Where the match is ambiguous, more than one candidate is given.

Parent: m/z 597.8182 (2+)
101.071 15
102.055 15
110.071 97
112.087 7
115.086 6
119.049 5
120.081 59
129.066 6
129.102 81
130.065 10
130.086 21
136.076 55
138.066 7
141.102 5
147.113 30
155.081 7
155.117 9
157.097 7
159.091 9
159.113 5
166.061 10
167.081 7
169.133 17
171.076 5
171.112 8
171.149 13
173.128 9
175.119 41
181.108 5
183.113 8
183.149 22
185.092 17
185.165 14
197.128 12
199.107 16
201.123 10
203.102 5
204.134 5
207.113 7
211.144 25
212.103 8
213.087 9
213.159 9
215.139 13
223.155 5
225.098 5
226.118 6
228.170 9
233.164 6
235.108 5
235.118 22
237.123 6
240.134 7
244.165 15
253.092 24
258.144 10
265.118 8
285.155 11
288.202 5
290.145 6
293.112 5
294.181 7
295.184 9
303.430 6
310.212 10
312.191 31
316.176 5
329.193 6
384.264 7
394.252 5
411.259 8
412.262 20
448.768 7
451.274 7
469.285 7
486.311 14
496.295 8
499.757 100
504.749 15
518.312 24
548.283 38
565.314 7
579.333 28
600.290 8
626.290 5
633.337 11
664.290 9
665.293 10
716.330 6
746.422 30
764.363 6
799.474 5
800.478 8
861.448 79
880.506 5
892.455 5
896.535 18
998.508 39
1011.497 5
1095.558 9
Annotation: [(175.119, "y1 +R"), (288.202, "y2 +L"), (518.312, "y4 +MV"), (633.337, "y5 +D"), (746.422, "y6 +L"), (861.448, "y7 +D"), (998.508, "y8 +H"), (499.757, "y8^2+"), (1095.558, "y9 +P"), (548.283, "y9^2+"), (197.128, "b2 +VP"), (316.176, "b3-H2O"), (169.133, "a2"), (110.071, "immonium H"), (112.087, "immonium R-NH3")]
Putative peptide: VPHDLDMVLR 99%
Modifications: none
Chemical formula: C52H87N15O15S
Explained intensity: 34%
Order not fixed by the main ion series: M7-V8

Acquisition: Cleaved with trypsin. Note that the instrument was Q Exactive HF-X.